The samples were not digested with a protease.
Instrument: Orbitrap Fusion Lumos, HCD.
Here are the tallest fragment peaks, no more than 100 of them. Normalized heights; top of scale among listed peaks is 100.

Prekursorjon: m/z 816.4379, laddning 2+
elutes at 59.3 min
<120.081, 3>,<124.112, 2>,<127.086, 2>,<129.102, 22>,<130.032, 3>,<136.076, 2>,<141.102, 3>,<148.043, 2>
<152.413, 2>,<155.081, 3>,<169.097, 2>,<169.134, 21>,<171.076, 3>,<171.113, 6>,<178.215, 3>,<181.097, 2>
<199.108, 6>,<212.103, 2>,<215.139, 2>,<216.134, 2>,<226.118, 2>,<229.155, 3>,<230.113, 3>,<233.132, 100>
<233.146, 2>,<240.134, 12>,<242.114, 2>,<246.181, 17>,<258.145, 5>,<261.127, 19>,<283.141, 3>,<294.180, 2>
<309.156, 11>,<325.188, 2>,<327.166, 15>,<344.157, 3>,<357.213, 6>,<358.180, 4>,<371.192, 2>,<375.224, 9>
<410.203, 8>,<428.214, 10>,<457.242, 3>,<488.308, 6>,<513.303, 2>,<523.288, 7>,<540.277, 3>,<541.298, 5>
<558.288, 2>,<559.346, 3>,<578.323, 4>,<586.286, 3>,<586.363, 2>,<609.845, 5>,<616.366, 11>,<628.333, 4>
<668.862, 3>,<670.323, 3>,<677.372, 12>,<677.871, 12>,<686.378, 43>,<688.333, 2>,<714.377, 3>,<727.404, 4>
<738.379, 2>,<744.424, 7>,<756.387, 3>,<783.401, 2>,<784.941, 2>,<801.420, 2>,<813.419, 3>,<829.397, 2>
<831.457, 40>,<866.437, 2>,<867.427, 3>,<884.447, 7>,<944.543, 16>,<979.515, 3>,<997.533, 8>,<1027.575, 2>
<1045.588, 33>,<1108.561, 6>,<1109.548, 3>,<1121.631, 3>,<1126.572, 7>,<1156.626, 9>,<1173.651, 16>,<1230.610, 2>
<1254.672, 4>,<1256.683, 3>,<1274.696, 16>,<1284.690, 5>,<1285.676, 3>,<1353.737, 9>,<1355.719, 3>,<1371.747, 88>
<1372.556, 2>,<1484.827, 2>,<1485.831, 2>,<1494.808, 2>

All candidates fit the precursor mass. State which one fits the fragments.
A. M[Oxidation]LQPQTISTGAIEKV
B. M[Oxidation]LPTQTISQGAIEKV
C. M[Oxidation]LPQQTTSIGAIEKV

B (M[Oxidation]LPTQTISQGAIEKV).

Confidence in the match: firm
Interpreted peaks:
171.113,int. PT-CO
181.097,int. PT-H2O
199.108,int. PT
212.103,int. TQ-H2O
215.139,int. TI
229.155,y2-NH3
230.113,int. TQ
233.132,a2
240.134,int. EK-H2O
246.181,y2
258.145,int. EK
261.127,b2
294.180,b3-CH4SO
309.156,int. PTQ-H2O
327.166,int. PTQ
344.157,int. SQGA
357.213,y3-H2O
358.180,b3
371.192,int. GAIE
375.224,y3
428.214,int. PTQT
488.308,y4
523.288,b5-CH4SO
541.298,int. PTQTI
559.346,y5
578.323,y11-H2O^2+
616.366,y6
628.333,int. PTQTIS
670.323,b6-H2O
677.372,y13-H2O^2+
677.871,y13-NH3^2+
686.378,y13^2+
688.333,b6
727.404,y7-NH3
744.424,y7
783.401,b7-H2O
801.420,b7
831.457,y8
944.543,y9
1027.575,y10-H2O
1045.588,y10
1156.626,y11-NH3
1173.651,y11
1256.683,y12-H2O
1274.696,y12
1353.737,y13-H2O
1371.747,y13
1484.827,y14
1485.831,y14 M+1